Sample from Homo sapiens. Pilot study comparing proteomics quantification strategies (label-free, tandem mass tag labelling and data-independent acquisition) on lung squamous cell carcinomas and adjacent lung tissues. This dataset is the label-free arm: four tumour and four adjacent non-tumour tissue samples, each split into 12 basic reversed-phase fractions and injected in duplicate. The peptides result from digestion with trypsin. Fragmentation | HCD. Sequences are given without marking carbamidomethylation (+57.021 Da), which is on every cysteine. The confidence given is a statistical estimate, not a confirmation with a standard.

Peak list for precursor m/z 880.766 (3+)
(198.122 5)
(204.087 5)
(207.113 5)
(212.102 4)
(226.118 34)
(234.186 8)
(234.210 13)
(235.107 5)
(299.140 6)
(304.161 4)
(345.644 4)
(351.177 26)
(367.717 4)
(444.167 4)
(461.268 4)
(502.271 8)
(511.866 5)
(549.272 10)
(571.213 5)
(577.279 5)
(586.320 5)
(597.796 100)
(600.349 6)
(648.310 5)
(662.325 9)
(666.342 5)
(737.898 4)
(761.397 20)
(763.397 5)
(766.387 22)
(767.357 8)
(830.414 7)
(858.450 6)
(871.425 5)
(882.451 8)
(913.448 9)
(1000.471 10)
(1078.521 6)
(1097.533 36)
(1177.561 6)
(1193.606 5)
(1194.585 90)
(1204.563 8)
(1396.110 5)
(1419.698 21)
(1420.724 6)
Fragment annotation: 502.271 is y4 | 766.387 is y6 | 913.448 is y7 | 1000.471 is y8 | 1097.533 is y9 | 549.272 is y9^2+ | 1194.585 is y10 | 597.796 is y10^2+ | 1419.698 is y12 | 351.177 is b3 | 577.279 is b5 | 648.310 is b6 | 761.397 is b7 | 1177.561 is y10-NH3 | 830.414 is b8-H2O | 198.122 is internal-PQ-CO | 207.113 is internal-SF-CO | 226.118 is internal-PQ | 235.107 is internal-SF
Best candidate: [Carbamyl]-LGHPEALSAGTGSPQPPSFTYAQQR (prob. 0.90)
Chemical formula: C115H174N34O38; Calculated monoisotopic mass: 2639.2728 Da; Share of listed intensity explained: 73%; From protein: Zyxin (ZYX, Q15942); Organism: Homo sapiens; Stretches of unproven order: L1-H3, P4-E5, S8-S13, P14-Q15, T20-Y21, A22-R25